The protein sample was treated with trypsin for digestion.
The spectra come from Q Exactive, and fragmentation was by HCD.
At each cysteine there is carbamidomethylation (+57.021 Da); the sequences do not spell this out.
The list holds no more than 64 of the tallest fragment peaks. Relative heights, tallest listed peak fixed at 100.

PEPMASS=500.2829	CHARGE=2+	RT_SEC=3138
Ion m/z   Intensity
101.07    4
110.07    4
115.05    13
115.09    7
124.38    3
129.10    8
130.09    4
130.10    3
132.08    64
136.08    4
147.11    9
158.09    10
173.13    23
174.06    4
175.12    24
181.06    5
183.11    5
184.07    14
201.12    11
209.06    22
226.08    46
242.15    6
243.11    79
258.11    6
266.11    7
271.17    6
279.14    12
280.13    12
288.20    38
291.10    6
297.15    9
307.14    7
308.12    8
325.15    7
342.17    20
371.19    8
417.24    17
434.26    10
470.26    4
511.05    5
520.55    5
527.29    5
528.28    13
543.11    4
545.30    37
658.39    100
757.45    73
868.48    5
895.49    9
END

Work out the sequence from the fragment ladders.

The precursor appears at m/z 500.2829 with charge 2+; its neutral mass is 998.551 Da.

y series, C-terminal residue first, counted from water plus a proton (19.018):
y1 175.12: +156.10 = R
y2 288.20: +113.08 = L/I
y3 417.24: +129.04 = E
y4 545.30: +128.06 = Q
y5 658.39: +113.09 = L/I
y6 757.45: +99.06 = V
Last y ion to whole peptide (MH+): 242.11 = a gap (could be E + L/I, or N + Q, in either order)

Take a proton (1.007) as the start and read the b series from the N-terminus:
b2 243.11: +242.10 = a gap (could be N + Q, in either order)
b3 342.17: +99.06 = V

That gives (242.10 Da)VLQELR; these steps do not settle the rest. I and L are not distinguished.

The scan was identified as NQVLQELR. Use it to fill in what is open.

NQ weighs 242.102, for the gap of 242.10.
Total: 998.551 Da calculated, 998.551 Da from the precursor.

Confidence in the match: near certain
Matched peaks:
* 101.07 = Q immonium
* 158.09 = y1-NH3
* 175.12 = y1
* 226.08 = b2-NH3
* 242.15 = internal-LQ
* 243.11 = b2
* 258.11 = internal-QE
* 271.17 = y2-NH3
* 288.20 = y2
* 325.15 = b3-NH3
* 342.17 = b3
* 371.19 = internal-LQE
* 417.24 = y3
* 434.26 = y7-H2O²⁺
* 470.26 = internal-VLQE
* 527.29 = y4-H2O
* 528.28 = y4-NH3
* 545.30 = y4
* 658.39 = y5
* 757.45 = y6